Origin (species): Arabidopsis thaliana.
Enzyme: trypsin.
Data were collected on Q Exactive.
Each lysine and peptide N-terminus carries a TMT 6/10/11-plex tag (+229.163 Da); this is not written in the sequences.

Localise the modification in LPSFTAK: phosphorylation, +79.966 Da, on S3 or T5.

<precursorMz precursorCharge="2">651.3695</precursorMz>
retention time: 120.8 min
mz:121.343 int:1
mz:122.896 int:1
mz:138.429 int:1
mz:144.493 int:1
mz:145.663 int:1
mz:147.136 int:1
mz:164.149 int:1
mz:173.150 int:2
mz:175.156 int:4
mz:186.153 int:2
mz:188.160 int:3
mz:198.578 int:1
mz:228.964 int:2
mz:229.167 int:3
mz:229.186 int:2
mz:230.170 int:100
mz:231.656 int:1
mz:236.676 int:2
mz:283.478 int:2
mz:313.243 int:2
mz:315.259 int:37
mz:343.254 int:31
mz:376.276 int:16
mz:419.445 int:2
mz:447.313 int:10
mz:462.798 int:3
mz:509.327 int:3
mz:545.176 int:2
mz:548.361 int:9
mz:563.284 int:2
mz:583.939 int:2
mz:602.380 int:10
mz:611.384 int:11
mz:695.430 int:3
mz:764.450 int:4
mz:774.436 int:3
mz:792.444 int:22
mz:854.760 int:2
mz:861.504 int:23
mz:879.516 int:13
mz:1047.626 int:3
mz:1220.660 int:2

LPS(+79.97)FTAK, with S3 as the site. S3 accounts for y3 at 548.361 and y4 at 695.430, which T5 cannot do.

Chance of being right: 99%
Identified fragments: 230.170 cleaved tag, 315.259 a1, 343.254 b1, 376.276 y1, 447.313 y2, 509.327 b3-H3PO4, 548.361 y3, 602.380 precursor-H3PO4^2, 695.430 y4, 764.450 y5-H3PO4, 861.504 y6-H3PO4